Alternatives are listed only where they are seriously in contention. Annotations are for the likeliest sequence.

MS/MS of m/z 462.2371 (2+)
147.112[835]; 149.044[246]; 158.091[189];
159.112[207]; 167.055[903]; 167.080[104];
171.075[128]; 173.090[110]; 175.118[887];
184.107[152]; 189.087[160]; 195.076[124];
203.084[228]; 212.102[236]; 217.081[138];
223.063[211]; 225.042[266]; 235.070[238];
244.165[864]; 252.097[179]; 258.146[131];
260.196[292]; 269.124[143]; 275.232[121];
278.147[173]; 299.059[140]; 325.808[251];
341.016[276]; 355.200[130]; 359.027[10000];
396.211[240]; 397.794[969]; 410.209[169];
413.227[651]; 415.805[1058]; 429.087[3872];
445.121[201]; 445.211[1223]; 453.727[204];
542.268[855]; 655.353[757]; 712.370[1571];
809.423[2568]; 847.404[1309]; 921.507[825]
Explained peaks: 175.118 -> y1 +R; 413.227 -> y3 +TH; 542.268 -> y4 +E; 655.353 -> y5 +L; 712.370 -> y6 +G; 809.423 -> y7 +P; 212.102 -> b2 +NP; 269.124 -> b3 +G; 158.091 -> y1-NH3; 396.211 -> y7-H2O 2+; 195.076 -> b2-NH3; 252.097 -> b3-NH3; 184.107 -> a2; 453.727 -> parent-NH3 2+
Possible identities:
* NPGLETHR 99%
Chemical formula: C38H62N14O13
Cleavages seen: 6 of 7
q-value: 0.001
Measured neutral mass: 922.460 Da
Order taken from the database: T6-H7

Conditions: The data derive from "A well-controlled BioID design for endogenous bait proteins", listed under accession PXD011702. The analysed material came from Homo sapiens. Conditions of this sample: strain: HCT116; material: cells; treatment: doxorubicin and biotin; dose: doxorubicin 1 µM; biotin 50 µM; time: 24 h; medium: McCoy's 5A with dialyzed FBS; extract: streptavidin enrichment of biotinylated proteins. The peptides come from proteins digested with trypsin. Recorded on Q Exactive. Multiply charged fragments may be listed at their singly charged m/z, since the data were charge-deconvoluted.